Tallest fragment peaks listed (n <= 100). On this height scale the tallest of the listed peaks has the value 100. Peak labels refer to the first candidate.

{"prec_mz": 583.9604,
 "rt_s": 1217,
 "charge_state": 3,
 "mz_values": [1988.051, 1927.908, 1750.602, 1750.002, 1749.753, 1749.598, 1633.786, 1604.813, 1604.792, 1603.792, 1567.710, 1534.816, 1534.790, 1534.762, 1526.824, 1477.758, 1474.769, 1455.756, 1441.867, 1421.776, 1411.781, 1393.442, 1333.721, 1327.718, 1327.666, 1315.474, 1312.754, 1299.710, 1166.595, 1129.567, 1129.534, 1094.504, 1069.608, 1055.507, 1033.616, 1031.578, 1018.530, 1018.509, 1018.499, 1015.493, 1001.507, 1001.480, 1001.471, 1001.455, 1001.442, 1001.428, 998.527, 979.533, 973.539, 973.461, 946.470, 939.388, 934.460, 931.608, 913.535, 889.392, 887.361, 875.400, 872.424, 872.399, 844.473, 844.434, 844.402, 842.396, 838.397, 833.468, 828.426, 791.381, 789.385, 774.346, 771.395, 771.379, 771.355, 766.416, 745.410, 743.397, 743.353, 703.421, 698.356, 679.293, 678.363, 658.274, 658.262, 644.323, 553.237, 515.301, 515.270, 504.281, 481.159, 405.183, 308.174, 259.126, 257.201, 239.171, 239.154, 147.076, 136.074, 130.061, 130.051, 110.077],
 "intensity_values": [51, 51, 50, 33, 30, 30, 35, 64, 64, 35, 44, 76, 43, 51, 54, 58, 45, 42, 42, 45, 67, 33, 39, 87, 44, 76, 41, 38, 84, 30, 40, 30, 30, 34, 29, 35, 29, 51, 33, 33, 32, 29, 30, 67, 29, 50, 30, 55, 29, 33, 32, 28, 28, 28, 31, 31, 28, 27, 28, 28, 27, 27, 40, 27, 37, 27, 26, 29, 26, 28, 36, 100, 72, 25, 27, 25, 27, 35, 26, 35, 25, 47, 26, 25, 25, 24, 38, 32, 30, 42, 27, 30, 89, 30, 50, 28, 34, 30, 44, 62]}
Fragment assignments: 130.05 [y1-17], 147.08 [y1], 405.18 [y3-18], 658.27 [b6], 771.36 [b7], 844.40 [a8], 872.40 [b8], 973.46 [a9], 979.53 [y8], 1001.46 [b9], 1129.53 [b10], 1327.67 [b12], 1474.77 [b13], 1603.79 [b14], 1604.79 [b14 13C], 1604.81 [b14 13C]
Assignment: DEREAGITEKVVFEQ (probable)
Modified residues: none
Chemical formula: C75H120N20O28
Calculated mass: 1748.8581 Da
Protein match: Triosephosphate isomerase (TPI1, P60174)
Organism: Homo sapiens
Neutral mass: 1748.859 Da
Order taken from the database: D1-G6

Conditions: The sample analysed here came from Homo sapiens. Recorded for this sample: run type: fraction series; strain: IHW09100; material: HLA-homozygous B lymphoblastoid cells; medium: RPMI with 15% fetal bovine serum and sodium pyruvate; extract: HLA-DQ-bound peptides (SPVL3 antibody affinity eluate); fraction: RP-HPLC fraction 20. The peptides were analyzed without enzymatic digestion. What were the spectra measured on? TripleTOF 5600.